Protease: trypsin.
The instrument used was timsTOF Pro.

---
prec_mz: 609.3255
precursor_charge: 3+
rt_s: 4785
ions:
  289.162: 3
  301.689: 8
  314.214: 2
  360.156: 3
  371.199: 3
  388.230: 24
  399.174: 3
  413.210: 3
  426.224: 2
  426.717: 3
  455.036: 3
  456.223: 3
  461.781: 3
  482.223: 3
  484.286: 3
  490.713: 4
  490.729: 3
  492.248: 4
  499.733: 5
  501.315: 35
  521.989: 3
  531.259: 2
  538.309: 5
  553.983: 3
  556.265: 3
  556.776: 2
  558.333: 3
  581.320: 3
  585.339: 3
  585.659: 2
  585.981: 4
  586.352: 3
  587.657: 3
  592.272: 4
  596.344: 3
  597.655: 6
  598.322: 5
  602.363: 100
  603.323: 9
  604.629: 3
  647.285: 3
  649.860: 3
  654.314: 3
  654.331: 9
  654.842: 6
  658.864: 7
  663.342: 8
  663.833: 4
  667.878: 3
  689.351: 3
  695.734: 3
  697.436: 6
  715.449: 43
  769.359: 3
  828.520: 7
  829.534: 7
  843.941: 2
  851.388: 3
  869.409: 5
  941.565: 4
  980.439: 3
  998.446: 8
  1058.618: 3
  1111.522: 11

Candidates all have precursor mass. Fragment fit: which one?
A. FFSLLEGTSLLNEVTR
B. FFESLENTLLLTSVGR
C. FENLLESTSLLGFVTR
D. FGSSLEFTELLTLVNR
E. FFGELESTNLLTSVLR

(D)

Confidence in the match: high, 99%
Annotation: 289.162 = y2 | 301.689 = y5(2+) | 371.199 = y3-NH3 | 388.230 = y3 | 484.286 = y4-NH3 | 492.248 = b5 | 501.315 = y4 | 585.339 = y5-NH3 | 602.363 = y5 | 603.323 = p-H2O(3+) | 658.864 = y11-H2O(2+) | 667.878 = y11(2+) | 697.436 = y6-H2O | 715.449 = y6 | 828.520 = y7 | 851.388 = b8-H2O | 869.409 = b8 | 980.439 = b9-H2O | 998.446 = b9 | 1058.618 = y9 | 1111.522 = b10